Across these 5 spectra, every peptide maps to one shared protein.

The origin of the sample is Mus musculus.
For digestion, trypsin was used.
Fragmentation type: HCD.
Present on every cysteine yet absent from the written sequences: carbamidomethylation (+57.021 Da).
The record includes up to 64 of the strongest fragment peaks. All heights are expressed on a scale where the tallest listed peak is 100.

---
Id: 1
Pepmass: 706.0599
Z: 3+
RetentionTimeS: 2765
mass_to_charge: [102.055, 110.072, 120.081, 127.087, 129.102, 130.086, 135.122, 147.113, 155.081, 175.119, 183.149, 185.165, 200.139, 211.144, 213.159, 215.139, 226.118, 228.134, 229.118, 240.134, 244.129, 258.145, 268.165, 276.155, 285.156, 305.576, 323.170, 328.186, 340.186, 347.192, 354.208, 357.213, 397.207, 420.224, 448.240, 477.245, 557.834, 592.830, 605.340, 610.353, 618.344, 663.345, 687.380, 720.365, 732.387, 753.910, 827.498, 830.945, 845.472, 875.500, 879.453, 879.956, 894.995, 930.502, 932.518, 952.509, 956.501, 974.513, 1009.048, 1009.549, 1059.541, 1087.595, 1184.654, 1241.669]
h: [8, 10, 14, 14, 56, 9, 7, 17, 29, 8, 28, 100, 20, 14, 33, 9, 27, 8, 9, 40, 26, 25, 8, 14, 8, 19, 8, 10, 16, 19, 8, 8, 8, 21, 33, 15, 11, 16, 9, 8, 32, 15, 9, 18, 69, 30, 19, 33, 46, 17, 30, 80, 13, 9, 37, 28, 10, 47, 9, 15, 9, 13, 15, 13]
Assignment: VLDKPGPPAGPLEINGLTAEK
Assignment confidence: firm, 99%
Peaks accounted for:
  185.17 a(2)
  732.39 y(7)
  129.10 y(1)-H2O
  974.51 y(9)
  845.47 y(8)
  932.52 b(10)
  213.16 b(2)
  830.95 y(17)++
  448.24 y(4)
  618.34 y(6)
  753.91 y(15)++
  155.08 internal PG
  952.51 y(19)++
  183.15 internal PL-CO
  226.12 internal PAG
  244.13 internal DK
  258.15 y(2)-H2O
  420.22 internal PGPPA
  200.14 internal IN-CO
  347.19 y(3)
  147.11 y(1)
  875.50 b(9)
  340.19 internal PLE
  592.83 y(11)++
  1009.55 y(20)++ M+1
  1184.65 y(11)
  477.25 internal PGPPAG
  211.14 internal PL
  127.09 internal PG-CO
  276.16 y(2)
  895.00 y(18)++
  1241.67 y(12)
  1087.60 y(10)
  956.50 y(9)-H2O
  328.19 b(3)
  1009.05 y(20)++
  229.12 internal LD
  130.09 y(1)-NH3
  215.14 internal LT
  268.17 b(5)-H2O++
  357.21 internal LDK
  397.21 internal GPLE
  102.06 E immonium
  285.16 internal ING
  610.35 b(6)
  354.21 b(7)++
  323.17 internal GPPA
  228.13 internal IN

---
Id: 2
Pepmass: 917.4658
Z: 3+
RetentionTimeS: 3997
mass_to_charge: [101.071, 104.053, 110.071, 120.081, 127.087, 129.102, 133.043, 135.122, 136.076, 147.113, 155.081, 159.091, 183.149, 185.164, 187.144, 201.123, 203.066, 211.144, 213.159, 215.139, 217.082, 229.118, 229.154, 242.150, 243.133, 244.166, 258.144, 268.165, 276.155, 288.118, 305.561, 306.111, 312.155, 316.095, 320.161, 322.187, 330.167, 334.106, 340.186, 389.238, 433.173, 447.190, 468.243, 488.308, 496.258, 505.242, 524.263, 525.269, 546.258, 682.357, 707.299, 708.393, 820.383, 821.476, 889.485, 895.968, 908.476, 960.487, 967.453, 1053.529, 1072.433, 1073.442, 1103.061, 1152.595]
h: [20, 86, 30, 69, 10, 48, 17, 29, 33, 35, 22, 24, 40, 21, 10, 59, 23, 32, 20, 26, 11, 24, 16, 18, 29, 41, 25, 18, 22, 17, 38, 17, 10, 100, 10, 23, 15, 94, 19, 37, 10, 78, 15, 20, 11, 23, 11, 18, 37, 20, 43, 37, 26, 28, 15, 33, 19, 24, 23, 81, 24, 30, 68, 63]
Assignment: DSMIVVWERPASDGGSEILGYVLEK
Assignment confidence: firm, 99%
Peaks accounted for:
  316.10 b(3)-H2O
  334.11 b(3)
  104.05 M immonium
  1053.53 y(19)++
  447.19 b(4)
  1103.06 y(20)++
  1152.60 y(21)++
  129.10 y(1)-H2O
  389.24 y(3)
  546.26 b(5)
  708.39 y(6)
  147.11 y(1)
  136.08 Y immonium
  895.97 y(17)++
  243.13 internal EI
  821.48 y(7)
  215.14 internal EI-CO
  258.14 y(2)-H2O
  960.49 y(18)++
  159.09 W immonium
  203.07 b(2)
  276.16 y(2)
  185.16 internal IV-CO
  213.16 internal IV
  488.31 y(4)
  306.11 a(3)
  330.17 internal SEI
  217.08 internal SE
  312.16 internal SEI-H2O
  320.16 internal GYV

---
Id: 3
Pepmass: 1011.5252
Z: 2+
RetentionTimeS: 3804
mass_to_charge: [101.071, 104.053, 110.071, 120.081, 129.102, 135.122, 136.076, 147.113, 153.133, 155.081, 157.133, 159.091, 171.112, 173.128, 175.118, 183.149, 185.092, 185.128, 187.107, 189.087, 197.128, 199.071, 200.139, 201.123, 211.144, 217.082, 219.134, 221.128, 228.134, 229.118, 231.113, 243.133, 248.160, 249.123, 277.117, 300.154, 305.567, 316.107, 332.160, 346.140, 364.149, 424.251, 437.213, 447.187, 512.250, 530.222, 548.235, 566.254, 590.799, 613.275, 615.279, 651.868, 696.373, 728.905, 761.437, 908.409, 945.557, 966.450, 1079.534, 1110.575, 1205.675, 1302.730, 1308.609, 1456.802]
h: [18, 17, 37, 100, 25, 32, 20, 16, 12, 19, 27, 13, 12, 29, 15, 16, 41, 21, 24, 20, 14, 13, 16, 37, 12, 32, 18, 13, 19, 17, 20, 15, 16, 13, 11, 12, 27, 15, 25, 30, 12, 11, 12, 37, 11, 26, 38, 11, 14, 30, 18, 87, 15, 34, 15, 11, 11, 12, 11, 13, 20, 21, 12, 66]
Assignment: DTFTTPGPPYALTVVDVTK
Assignment confidence: firm, 99%
Peaks accounted for:
  120.08 F immonium
  651.87 y(12)++
  1456.80 y(14)
  548.24 b(5)-H2O
  447.19 b(4)-H2O
  201.12 internal TV
  728.91 y(14)++
  217.08 b(2)
  346.14 b(3)-H2O
  173.13 internal TV-CO
  157.13 internal AL-CO
  332.16 internal PYA
  129.10 y(1)-H2O
  1302.73 y(12)
  185.13 internal AL
  189.09 a(2)
  1205.68 y(11)
  136.08 Y immonium
  231.11 internal TF-H2O
  155.08 internal PG
  147.11 y(1)
  248.16 y(2)
  761.44 y(7)
  249.12 internal TF
  199.07 b(2)-H2O
  221.13 internal TF-CO
  300.15 internal TTP
  364.15 b(3)
  945.56 y(9)
  512.25 internal PGPPY

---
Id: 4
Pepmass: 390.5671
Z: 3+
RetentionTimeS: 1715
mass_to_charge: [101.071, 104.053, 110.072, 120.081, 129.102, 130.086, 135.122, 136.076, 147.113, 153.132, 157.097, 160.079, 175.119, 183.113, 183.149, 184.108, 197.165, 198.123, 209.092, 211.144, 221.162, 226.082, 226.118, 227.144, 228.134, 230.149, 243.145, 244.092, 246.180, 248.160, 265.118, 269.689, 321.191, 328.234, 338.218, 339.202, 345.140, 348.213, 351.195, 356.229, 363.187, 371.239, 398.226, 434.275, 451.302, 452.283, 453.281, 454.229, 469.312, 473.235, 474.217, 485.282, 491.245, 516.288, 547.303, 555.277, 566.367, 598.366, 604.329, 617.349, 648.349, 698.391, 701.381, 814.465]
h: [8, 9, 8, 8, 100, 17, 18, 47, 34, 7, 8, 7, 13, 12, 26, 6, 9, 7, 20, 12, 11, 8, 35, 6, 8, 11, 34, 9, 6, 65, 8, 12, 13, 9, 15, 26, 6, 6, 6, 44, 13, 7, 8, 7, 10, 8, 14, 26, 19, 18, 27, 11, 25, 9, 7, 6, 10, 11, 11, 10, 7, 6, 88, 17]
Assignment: LNKIPIQDTK
Assignment confidence: firm, 99%
Peaks accounted for:
  129.10 y(1)-H2O
  701.38 y(6)
  248.16 y(2)
  356.23 b(3)
  243.15 internal NK
  147.11 y(1)
  474.22 y(4)-NH3
  339.20 b(3)-NH3
  183.15 internal IP-CO
  454.23 internal PIQD
  491.25 y(4)
  469.31 b(4)
  473.24 y(4)-H2O
  130.09 y(1)-NH3
  814.47 y(7)
  338.22 b(3)-H2O
  453.28 internal NKIP
  363.19 y(3)
  211.14 internal IP
  230.15 y(2)-H2O
  604.33 y(5)
  451.30 b(4)-H2O
  566.37 b(5)
  244.09 internal QD
  328.23 a(3)
  228.13 b(2)
  101.07 Q immonium
  452.28 b(4)-NH3
  555.28 internal PIQDT
  351.20 y(6)++
  345.14 internal QDT

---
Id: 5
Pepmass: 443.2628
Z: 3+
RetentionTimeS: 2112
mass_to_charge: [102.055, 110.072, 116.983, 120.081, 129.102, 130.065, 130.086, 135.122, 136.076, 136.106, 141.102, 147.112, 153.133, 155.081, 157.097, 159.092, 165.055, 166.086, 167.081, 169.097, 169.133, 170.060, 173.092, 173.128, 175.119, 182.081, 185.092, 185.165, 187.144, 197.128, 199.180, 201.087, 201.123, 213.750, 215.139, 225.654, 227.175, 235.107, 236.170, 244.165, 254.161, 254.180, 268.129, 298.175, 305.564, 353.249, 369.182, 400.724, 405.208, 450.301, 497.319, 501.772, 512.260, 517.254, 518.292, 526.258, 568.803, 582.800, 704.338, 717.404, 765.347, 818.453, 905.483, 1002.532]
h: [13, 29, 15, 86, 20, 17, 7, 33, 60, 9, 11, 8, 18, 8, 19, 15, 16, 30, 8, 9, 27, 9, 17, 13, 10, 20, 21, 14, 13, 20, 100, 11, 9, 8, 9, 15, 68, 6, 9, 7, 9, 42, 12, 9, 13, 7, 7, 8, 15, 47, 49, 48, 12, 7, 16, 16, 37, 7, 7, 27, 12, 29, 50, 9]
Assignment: ILVPSTGYPRPK
Assignment confidence: firm, 99%
Peaks accounted for:
  199.18 a(2)
  227.18 b(2)
  136.08 Y immonium
  905.48 y(8)
  497.32 y(4)
  501.77 y(9)++
  818.45 y(7)
  717.40 y(6)
  129.10 y(1)-H2O
  1002.53 y(9)
  400.72 y(7)-H2O++
  147.11 y(1)
  130.09 y(1)-NH3
  244.17 y(2)

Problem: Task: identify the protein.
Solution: Titin (Ttn, A2ASS6).